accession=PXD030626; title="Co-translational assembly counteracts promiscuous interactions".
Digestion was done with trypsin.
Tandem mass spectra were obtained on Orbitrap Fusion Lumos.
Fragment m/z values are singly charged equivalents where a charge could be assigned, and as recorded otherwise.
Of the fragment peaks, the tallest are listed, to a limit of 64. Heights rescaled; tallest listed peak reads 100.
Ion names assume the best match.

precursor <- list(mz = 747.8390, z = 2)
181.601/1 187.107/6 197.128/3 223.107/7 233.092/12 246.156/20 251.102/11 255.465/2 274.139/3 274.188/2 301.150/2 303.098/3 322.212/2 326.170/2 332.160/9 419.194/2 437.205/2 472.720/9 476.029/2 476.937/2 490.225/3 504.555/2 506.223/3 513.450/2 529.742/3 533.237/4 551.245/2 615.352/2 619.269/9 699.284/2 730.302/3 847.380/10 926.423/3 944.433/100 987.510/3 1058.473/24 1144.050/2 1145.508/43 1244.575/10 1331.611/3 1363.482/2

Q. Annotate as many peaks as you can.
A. y2 = 246.156, y4 = 490.225, y5 = 619.269, y7 = 847.380, y8 = 944.433, y8^2+ = 472.720, y9 = 1058.473, y9^2+ = 529.742, y10 = 1145.508, y11 = 1244.575, y12 = 1331.611, b2 = 251.102, b4 = 437.205, b5 = 551.245, y6-18 = 730.302, y8-18 = 926.423, b2-18 = 233.092, b3-18 = 332.160, b4-18 = 419.194, b5-18 = 533.237, a2 = 223.107, SV internal = 187.107, PV internal = 197.128, SVS internal = 274.139, VSN internal = 301.150, PVE internal = 326.170, PVEEED internal = 699.284

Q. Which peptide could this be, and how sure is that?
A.
1) YSVSNPVEEEDAR 99%

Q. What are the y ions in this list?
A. y2, y4, y5, y7, y8, y9, y10, y11 and y12.